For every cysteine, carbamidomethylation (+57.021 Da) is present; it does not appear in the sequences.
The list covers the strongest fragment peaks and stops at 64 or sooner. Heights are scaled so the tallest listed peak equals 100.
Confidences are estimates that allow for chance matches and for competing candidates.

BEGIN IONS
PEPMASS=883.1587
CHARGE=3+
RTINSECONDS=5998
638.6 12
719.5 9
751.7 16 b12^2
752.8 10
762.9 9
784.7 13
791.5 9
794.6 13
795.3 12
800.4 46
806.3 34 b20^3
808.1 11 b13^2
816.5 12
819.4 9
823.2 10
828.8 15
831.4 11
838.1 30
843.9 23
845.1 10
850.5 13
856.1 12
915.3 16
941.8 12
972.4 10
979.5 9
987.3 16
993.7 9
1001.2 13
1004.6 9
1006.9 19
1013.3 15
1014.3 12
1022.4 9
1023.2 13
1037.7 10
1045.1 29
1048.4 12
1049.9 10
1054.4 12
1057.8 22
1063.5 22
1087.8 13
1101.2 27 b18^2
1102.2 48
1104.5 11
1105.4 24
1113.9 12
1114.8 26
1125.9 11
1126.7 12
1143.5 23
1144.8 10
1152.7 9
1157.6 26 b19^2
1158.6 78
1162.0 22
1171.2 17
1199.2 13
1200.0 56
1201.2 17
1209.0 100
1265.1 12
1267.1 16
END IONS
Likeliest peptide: (ac)-M(ox)LALKLQKKYPELTNEEILTLT
Match confidence: very likely, 90%
Theoretical neutral mass: 2646.4554 Da | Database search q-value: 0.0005 | Source protein: Fimbrin (fim1, O59945) | Measured neutral mass: 2646.454 Da | Residues whose order the peaks leave open: M1-E12, T14-I18, L21-T22

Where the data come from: Sample from Schizosaccharomyces pombe OY26. The sample: strain: oy26; material: whole cell lysate; extract: in-gel digest with AspN. Digest: Asp-N. Tandem mass spectra were obtained on LTQ Orbitrap Elite by means of CID fragmentation. Fragment tolerance: 0.5 m/z.